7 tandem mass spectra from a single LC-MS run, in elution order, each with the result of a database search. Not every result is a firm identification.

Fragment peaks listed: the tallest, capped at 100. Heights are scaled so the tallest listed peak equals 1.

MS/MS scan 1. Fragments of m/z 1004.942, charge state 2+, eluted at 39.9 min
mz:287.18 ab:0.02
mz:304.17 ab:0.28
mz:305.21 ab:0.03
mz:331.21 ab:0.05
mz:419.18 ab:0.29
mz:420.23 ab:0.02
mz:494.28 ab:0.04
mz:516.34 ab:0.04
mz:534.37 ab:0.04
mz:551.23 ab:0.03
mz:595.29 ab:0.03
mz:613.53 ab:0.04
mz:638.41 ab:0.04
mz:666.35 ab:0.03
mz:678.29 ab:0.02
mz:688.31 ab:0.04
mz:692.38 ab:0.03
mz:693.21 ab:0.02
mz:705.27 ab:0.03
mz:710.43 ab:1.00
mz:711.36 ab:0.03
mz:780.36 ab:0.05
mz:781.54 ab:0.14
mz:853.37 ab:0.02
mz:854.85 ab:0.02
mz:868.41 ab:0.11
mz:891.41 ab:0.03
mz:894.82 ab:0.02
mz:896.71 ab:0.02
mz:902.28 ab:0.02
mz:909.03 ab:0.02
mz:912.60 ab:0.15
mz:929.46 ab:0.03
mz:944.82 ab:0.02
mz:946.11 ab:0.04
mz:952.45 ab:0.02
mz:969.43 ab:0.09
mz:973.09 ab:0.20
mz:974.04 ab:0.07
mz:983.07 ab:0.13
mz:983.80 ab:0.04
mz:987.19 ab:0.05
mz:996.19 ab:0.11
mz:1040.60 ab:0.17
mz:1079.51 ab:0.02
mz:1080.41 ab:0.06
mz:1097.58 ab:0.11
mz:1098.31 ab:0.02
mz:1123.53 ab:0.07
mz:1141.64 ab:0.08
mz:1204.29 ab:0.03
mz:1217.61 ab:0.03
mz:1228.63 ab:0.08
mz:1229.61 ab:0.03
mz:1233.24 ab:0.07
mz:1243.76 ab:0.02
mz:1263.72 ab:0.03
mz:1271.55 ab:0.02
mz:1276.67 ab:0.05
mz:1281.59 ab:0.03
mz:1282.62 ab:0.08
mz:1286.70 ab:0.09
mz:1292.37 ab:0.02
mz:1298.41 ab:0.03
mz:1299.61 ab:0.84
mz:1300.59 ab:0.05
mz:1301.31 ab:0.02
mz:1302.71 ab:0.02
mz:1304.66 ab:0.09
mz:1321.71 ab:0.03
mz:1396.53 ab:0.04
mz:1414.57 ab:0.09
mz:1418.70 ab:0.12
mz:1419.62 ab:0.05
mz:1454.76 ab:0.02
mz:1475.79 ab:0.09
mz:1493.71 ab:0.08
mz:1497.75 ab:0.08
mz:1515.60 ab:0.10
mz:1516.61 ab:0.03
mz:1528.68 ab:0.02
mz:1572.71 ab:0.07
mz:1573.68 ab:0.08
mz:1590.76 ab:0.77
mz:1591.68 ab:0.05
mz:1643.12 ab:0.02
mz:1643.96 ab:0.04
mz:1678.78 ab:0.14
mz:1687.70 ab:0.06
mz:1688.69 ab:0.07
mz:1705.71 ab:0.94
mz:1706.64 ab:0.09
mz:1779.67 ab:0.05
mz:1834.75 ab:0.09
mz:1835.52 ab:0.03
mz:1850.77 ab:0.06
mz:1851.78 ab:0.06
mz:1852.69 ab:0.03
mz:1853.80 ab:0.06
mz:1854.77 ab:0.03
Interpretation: (tmt)-TYTDAMQTYNGN(deam)DER, 98%
Modifications: a TMT 6/10/11-plex tag on the N-terminus and deamidation on N12
Neutral mass: 2007.869 Da
Ion assignments: y2-NH3 = 287.18, y2 = 304.17, b1 = 331.21, y3 = 419.18, y3 isotope = 420.23, b2 = 494.28, y4-H2O = 516.34, y4 = 534.37, b3 = 595.29, y6-NH3 = 688.31, b4-H2O = 692.38, y6 = 705.27, b4 = 710.43, b4 isotope = 711.36, b5 = 781.54, y7 = 868.41, b6 = 912.60, y8-NH3 = 952.45, y8 = 969.43, parent-H2O^2 = 996.19, b7 = 1040.60, y9-H2O = 1079.51, y9-NH3 = 1080.41, y9 = 1097.58, b8-H2O = 1123.53, b8 = 1141.64, y10 = 1228.63, y10 isotope = 1229.61, a9 = 1276.67, y11-H2O = 1281.59, y11-NH3 = 1282.62, b9-H2O = 1286.70, y11 = 1299.61, y11 isotope = 1300.59, b9 = 1304.66, y12-H2O = 1396.53, y12 = 1414.57, b10 = 1418.70, b10 isotope = 1419.62, b11 = 1475.79, y13-H2O = 1497.75, y13 = 1515.60, y13 isotope = 1516.61, b12-H2O = 1572.71, b12-NH3 = 1573.68, b12 = 1590.76, b12 isotope = 1591.68, y14 = 1678.78, b13-H2O = 1687.70, b13-NH3 = 1688.69, b13 = 1705.71, b13 isotope = 1706.64, b14 = 1834.75

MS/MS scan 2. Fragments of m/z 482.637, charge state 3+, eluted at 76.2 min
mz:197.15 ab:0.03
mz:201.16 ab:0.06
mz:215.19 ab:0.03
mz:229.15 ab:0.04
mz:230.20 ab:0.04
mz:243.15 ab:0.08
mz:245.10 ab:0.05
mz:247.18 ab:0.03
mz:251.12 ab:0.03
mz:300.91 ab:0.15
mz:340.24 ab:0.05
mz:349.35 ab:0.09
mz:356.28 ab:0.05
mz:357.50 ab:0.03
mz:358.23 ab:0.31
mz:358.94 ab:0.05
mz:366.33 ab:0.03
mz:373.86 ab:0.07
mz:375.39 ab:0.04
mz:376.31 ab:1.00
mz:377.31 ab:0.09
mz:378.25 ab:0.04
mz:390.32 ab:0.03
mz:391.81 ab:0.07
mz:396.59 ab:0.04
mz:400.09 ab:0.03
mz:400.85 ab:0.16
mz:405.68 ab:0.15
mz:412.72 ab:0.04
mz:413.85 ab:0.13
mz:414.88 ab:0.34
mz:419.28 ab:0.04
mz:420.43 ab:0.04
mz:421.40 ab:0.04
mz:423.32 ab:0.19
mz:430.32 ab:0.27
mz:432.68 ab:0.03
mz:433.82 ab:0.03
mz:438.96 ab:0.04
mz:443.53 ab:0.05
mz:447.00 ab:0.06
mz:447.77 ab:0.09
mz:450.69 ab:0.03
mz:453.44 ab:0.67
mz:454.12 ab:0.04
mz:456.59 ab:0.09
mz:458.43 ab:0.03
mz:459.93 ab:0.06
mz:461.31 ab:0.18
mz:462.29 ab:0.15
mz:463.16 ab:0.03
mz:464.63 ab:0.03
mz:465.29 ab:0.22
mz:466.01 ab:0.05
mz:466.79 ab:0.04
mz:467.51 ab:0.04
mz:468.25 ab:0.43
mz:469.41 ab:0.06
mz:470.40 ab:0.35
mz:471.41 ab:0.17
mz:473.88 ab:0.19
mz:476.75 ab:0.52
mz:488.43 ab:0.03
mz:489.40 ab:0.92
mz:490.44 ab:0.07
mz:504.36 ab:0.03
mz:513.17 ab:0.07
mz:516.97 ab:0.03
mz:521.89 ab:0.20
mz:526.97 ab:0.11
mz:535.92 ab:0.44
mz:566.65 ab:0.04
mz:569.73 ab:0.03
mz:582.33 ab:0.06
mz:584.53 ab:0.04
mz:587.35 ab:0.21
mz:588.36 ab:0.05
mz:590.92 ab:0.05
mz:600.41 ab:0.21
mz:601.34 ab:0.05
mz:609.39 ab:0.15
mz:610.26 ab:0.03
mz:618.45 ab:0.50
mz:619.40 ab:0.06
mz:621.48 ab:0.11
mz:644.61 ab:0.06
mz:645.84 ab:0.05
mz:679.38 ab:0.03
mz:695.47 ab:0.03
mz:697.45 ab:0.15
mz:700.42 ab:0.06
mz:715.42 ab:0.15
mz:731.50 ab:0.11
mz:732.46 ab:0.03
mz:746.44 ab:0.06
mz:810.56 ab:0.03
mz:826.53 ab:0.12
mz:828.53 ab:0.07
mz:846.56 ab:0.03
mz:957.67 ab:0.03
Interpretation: K(tmt)LEDLELK(tmt), 50%; (tmt)-KLEDLELK(tmt), 30%
Positional isomers that this scan does not fully resolve.
Neutral mass: 1444.889 Da
Ion assignments (best match): b3^2 = 300.91, b4-H2O^2 = 349.35, b4^2 = 358.23, y4^2 = 366.33, y1 = 376.31, y1 isotope = 377.31, b5^2 = 414.88, b2-H2O = 453.44, b6-H2O^2 = 470.40, parent-H2O^3 = 476.75, y2 = 489.40, y2 isotope = 490.44, b7-H2O^2 = 526.97, b7^2 = 535.92, b3 = 600.41, b3 isotope = 601.34, y3 = 618.45, y3 isotope = 619.40, b4-H2O = 697.45, b4 = 715.42, y4 = 731.50, y4 isotope = 732.46, b5 = 828.53, y5 = 846.56

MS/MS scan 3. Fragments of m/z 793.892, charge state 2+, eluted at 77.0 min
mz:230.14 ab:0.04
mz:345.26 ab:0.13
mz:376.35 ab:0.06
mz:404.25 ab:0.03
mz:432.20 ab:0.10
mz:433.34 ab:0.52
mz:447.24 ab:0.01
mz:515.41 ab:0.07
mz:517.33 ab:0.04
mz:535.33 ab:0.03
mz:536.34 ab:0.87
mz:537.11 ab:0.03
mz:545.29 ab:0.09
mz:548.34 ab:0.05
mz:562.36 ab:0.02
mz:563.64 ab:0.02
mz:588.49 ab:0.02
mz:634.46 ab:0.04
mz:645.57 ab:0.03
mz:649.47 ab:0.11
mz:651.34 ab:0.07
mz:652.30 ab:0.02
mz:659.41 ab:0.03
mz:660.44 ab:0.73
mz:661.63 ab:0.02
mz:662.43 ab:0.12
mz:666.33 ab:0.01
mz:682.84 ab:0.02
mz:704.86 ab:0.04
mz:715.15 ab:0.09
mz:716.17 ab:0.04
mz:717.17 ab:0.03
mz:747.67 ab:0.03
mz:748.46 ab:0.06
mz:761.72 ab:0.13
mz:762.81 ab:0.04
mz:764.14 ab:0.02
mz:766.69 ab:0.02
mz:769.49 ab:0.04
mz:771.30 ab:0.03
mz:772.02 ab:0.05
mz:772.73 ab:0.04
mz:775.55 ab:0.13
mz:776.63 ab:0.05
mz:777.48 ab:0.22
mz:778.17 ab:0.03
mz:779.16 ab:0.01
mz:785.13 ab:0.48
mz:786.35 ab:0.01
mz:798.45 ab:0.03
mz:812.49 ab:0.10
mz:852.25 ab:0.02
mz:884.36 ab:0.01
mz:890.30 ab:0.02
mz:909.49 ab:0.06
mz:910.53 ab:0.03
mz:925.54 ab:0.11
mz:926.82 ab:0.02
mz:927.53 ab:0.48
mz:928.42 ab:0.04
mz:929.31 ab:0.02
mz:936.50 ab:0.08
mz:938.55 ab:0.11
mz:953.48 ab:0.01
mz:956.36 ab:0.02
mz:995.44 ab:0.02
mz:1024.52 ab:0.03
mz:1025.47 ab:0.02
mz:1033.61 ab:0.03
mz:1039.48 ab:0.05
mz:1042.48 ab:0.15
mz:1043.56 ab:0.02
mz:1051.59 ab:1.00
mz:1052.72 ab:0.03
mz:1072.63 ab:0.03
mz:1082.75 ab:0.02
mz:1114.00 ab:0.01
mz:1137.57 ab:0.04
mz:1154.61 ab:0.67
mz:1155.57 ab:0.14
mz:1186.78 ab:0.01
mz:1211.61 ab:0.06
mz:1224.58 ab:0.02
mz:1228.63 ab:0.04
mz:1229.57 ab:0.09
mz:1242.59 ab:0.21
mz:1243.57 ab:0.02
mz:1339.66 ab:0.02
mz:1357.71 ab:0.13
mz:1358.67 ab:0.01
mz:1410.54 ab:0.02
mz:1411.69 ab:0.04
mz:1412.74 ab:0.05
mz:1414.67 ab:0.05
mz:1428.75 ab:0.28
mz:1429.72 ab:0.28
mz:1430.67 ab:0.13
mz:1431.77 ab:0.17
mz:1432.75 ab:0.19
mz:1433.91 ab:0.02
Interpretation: (tmt)-DSLDQ(deam)FDC(cam)K(tmt), 99%
Modifications: a TMT 6/10/11-plex tag on the N-terminus, deamidation on Q5, carbamidomethylation on C8 and a TMT 6/10/11-plex tag on K9
Neutral mass: 1585.769 Da
Ion assignments: b1 = 345.26, y1 = 376.35, a2 = 404.25, b2 = 432.20, a3 = 517.33, y2 = 536.34, b3 = 545.29, y3 = 651.34, y3 isotope = 652.30, b4 = 660.44, b4 isotope = 661.63, parent-H2O^2 = 785.13, y4 = 798.45, y5-H2O = 909.49, y5 = 927.53, y5 isotope = 928.42, b6 = 936.50, y6-H2O = 1024.52, b7-H2O = 1033.61, y6 = 1042.48, y6 isotope = 1043.56, b7 = 1051.59, b7 isotope = 1052.72, y7-H2O = 1137.57, y7 = 1155.57, b8 = 1211.61, y8-H2O = 1224.58, y8 = 1242.59, y8 isotope = 1243.57

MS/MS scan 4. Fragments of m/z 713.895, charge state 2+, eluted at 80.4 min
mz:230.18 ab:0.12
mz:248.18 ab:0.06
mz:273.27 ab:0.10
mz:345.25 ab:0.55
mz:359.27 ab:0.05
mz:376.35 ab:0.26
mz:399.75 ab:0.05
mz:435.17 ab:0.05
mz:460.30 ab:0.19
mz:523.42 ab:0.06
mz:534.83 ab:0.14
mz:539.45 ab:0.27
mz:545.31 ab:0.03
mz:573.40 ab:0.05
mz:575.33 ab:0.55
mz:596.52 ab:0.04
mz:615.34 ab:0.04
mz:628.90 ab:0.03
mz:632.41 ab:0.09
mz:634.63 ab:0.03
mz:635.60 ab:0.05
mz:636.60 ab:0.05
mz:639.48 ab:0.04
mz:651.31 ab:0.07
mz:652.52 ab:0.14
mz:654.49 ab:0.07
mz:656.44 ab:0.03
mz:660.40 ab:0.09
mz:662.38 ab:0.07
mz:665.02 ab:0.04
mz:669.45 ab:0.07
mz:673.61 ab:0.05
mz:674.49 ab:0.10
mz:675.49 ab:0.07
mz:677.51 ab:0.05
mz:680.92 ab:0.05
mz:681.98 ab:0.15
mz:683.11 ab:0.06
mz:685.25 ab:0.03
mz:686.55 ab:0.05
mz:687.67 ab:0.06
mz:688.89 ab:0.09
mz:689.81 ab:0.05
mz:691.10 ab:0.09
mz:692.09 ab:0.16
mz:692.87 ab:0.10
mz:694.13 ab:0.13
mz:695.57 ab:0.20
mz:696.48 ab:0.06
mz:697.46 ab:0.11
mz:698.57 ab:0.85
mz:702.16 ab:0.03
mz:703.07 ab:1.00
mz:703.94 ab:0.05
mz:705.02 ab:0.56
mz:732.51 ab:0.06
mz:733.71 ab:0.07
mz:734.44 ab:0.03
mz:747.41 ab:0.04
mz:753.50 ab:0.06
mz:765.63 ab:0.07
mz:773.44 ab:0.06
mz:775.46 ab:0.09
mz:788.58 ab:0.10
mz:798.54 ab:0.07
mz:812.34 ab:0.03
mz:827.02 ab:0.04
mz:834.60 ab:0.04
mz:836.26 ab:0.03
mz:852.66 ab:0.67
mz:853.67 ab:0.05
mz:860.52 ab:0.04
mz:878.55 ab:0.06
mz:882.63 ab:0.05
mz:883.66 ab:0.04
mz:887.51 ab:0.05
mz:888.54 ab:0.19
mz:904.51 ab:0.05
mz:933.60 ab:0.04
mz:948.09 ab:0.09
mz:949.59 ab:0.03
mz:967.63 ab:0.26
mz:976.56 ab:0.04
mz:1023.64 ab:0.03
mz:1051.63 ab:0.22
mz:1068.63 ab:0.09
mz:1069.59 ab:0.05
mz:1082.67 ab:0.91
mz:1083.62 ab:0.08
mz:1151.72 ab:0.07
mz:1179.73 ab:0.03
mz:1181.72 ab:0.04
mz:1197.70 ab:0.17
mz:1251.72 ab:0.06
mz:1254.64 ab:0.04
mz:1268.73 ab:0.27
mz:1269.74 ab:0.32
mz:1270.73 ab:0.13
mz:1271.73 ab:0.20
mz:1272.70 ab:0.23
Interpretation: (tmt)-N(deam)DDSLLYK(tmt), 99%
Modifications: a TMT 6/10/11-plex tag on the N-terminus, deamidation on N1 and a TMT 6/10/11-plex tag on K8
Neutral mass: 1425.775 Da
Ion assignments: b1 = 345.25, y1 = 376.35, b2 = 460.30, y2 = 539.45, b3 = 575.33, y3 = 652.52, b4 = 662.38, parent-H2O^2 = 705.02, a5 = 747.41, y4 = 765.63, b5 = 775.46, y5-H2O = 834.60, y5 = 852.66, y5 isotope = 853.67, a6 = 860.52, b6 = 888.54, y6-H2O = 949.59, y6 = 967.63, a7 = 1023.64, b7 = 1051.63, y7 = 1082.67, y7 isotope = 1083.62

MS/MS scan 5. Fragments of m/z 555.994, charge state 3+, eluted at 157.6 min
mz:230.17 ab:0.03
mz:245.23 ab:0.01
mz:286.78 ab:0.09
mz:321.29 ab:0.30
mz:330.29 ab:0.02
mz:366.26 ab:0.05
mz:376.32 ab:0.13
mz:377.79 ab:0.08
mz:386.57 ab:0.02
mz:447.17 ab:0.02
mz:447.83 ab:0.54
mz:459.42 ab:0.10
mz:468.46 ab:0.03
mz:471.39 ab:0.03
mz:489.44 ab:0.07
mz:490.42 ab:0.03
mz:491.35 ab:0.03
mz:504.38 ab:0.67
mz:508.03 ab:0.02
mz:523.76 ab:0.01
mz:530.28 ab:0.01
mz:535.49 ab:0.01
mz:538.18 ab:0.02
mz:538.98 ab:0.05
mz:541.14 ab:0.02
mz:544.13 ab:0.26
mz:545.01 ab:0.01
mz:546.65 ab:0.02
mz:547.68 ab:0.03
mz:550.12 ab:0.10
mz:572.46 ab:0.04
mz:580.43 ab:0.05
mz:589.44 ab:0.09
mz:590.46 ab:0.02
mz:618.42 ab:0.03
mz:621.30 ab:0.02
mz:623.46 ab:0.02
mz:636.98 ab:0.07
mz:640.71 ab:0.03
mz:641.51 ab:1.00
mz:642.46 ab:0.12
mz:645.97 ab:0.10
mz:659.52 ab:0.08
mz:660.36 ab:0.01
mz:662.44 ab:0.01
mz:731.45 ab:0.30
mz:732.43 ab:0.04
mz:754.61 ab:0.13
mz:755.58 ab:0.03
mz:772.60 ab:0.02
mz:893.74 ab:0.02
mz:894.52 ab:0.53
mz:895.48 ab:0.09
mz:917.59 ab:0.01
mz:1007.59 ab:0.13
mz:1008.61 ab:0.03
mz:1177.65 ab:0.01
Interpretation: (tmt)-EAMGIYIS(-h2o)TLK(tmt), 50%; (tmt)-EAMGIYIST(-h2o)LK(tmt), 40%
Positional isomers that this scan does not fully resolve.
Neutral mass: 1664.960 Da
Ion assignments (best match): b5^2 = 366.26, y1 = 376.32, y5-H2O^2 = 377.79, b6^2 = 447.83, y6-H2O^2 = 459.42, y6^2 = 468.46, y2-H2O = 471.39, y2 = 489.44, y2 isotope = 490.42, b7^2 = 504.38, b8^2 = 538.98, parent-H2O^3 = 550.12, y3-H2O = 572.46, b9-H2O^2 = 580.43, b9^2 = 589.44, b4 = 618.42, b10-H2O^2 = 636.98, y4-H2O = 641.51, y4 = 659.52, y4 isotope = 660.36, b5 = 731.45, b5 isotope = 732.43, y5-H2O = 754.61, y5 = 772.60, b6 = 894.52, b6 isotope = 895.48, b7 = 1007.59, b7 isotope = 1008.61, b9 = 1177.65

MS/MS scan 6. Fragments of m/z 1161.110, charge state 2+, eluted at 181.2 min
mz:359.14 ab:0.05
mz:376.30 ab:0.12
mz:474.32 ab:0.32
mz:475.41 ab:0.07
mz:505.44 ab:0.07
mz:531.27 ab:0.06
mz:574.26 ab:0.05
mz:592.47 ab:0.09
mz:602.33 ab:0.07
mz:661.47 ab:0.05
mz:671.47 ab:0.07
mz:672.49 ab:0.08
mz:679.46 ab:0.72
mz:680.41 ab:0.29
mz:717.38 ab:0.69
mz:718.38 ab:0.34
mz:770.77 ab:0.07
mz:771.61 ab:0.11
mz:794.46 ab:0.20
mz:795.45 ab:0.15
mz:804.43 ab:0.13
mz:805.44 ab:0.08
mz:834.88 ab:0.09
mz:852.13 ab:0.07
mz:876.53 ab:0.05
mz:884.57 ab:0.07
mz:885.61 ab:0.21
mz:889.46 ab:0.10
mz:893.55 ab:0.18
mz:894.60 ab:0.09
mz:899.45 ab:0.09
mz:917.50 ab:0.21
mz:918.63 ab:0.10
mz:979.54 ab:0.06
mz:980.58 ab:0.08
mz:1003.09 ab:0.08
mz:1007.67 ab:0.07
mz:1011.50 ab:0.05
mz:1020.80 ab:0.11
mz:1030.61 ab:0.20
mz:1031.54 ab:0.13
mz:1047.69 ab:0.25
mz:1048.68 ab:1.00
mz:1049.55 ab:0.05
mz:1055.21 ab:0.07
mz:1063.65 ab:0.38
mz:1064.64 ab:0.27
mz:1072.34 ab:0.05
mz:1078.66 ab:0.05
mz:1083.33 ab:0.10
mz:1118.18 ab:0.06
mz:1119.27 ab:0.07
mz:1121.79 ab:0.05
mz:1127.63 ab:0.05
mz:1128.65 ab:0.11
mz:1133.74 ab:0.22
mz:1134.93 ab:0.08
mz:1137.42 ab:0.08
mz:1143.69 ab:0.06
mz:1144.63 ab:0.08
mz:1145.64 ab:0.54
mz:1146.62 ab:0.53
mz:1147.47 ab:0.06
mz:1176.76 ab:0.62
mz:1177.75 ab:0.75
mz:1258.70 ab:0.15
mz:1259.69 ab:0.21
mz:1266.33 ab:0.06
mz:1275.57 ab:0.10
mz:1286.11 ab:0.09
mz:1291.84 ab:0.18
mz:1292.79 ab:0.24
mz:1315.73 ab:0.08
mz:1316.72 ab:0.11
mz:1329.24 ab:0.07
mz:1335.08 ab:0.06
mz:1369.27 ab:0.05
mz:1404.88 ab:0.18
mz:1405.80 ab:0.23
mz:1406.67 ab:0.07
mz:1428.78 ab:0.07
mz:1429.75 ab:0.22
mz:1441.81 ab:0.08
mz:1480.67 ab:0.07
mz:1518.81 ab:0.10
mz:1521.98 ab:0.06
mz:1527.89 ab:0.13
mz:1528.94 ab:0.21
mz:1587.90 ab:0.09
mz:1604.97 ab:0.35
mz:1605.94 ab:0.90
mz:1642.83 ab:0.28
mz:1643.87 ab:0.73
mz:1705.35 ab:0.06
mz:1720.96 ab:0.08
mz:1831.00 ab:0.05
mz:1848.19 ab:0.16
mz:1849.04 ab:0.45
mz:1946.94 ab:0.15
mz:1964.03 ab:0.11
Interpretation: (tmt)-EN(deam)GADSILDLGLVDSSEK(tmt), 98%
Modifications: a TMT 6/10/11-plex tag on the N-terminus, deamidation on N2 and a TMT 6/10/11-plex tag on K18
Neutral mass: 2320.205 Da
Ion assignments: b1 = 359.14, y1 = 376.30, b2 = 474.32, b2 isotope = 475.41, y2 = 505.44, b3 = 531.27, y3 = 592.47, b4 = 602.33, y4-H2O = 661.47, y4 = 679.46, y4 isotope = 680.41, b5 = 717.38, b5 isotope = 718.38, y5 = 794.46, b6 = 804.43, b6 isotope = 805.44, y6-NH3 = 876.53, a7 = 889.46, y6 = 893.55, y6 isotope = 894.60, b7-H2O = 899.45, b7 = 917.50, b7 isotope = 918.63, b8 = 1030.61, b8 isotope = 1031.54, y8 = 1063.65, y8 isotope = 1064.64, b9-H2O = 1127.63, b9-NH3 = 1128.65, b9 = 1145.64, y9 = 1176.76, b10 = 1258.70, y10 = 1291.84, b11 = 1315.73, y11 = 1404.88, b12 = 1428.78, b13 = 1527.89, y13-NH3 = 1587.90, y13 = 1604.97, b14 = 1642.83, y16-NH3 = 1831.00, y16 = 1848.19

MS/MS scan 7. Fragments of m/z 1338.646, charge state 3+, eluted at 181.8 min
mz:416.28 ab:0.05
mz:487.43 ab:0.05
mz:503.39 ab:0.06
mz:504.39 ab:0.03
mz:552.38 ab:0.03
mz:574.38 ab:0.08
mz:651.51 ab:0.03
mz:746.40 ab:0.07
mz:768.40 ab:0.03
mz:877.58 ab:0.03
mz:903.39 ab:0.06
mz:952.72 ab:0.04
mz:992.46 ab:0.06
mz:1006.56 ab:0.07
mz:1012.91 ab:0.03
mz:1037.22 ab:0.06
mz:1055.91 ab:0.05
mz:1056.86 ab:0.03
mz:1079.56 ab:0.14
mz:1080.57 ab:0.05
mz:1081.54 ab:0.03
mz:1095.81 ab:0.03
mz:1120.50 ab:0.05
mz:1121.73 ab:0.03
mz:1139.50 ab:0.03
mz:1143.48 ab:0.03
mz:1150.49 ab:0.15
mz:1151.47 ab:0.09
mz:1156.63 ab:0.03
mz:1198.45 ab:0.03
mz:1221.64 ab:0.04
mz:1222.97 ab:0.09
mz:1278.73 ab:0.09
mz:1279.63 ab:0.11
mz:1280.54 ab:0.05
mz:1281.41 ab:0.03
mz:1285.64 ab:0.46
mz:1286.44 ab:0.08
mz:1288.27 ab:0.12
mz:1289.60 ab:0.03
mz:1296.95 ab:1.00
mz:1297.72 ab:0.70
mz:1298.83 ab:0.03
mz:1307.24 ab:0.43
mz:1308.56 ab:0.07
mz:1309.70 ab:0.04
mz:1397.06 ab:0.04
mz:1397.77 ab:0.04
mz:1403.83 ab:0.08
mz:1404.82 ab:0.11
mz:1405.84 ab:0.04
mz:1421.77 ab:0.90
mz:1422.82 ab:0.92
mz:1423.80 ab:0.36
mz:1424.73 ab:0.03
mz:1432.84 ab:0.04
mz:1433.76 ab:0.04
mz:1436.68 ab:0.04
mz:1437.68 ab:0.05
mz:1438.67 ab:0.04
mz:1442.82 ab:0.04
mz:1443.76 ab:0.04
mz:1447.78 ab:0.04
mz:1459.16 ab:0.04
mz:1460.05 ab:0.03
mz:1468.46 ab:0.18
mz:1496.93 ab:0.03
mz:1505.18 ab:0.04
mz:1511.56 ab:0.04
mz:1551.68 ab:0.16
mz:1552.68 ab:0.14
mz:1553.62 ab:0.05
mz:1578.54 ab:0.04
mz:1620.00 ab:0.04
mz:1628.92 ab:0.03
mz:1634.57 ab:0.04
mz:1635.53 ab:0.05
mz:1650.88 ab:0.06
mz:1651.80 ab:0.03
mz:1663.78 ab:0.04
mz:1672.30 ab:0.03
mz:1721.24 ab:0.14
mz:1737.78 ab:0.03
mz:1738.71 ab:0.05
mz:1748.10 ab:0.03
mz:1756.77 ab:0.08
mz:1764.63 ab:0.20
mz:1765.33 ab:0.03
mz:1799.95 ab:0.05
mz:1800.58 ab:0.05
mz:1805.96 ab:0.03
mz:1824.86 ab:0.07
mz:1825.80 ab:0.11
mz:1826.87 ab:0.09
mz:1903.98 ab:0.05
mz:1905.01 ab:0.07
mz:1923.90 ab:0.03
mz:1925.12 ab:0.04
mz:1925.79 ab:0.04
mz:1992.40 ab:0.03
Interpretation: (tmt)-SAVSPSTFNTSIPTN(deam)AVSVVSSVDSAQASDMGGESPGSR, 85%; (tmt)-SAVSPSTFNTSIPTNAVSVVSSVDSAQ(deam)ASDMGGESPGSR, 5%
Positional isomers that this scan does not fully resolve.
Modifications: a TMT 6/10/11-plex tag on the N-terminus and deamidation on N15
Neutral mass: 4012.916 Da
Ion assignments (best match): y4 = 416.28, b3 = 487.43, y5 = 503.39, b4 = 574.38, y8 = 746.40, y10 = 992.46, b8 = 1006.56, y11 = 1079.56, y11 isotope = 1080.57, y12 = 1150.49, y12 isotope = 1151.47, b10 = 1221.64, y13 = 1278.73, y27-H2O^2 = 1288.27, y27^2 = 1296.95, b12-H2O = 1403.83, b12-NH3 = 1404.82, b12-NH3 isotope = 1405.84, b12 = 1421.77, b12 isotope = 1422.82, b27^2 = 1432.84, y15 = 1436.68, y30^2 = 1447.78, b28^2 = 1468.46, y16 = 1551.68, y16 isotope = 1552.68, y33^2 = 1628.92, y17 = 1650.88, y17 isotope = 1651.80, y34^2 = 1672.30, y35^2 = 1721.24, y18 = 1737.78, b34^2 = 1756.77, y36^2 = 1764.63, b35^2 = 1799.95, b16 = 1805.96, y19 = 1824.86, b17 = 1905.01, y20 = 1923.90

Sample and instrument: Taxonomy: Homo sapiens. Experimental condition: run type: fraction series; strain: Jurkat; material: cells; health: T-cell acute lymphoblastic leukemia cell line; time: 4 hours; tmt channels: vehicle (DMSO) x3, ALV1 1 µM, ALV2 1 µM; fraction: 22. Protease for the digest: trypsin. Instrument = Orbitrap Fusion Lumos; fragmentation = CID. Low-resolution MS/MS; allow 0.5 m/z on fragment masses.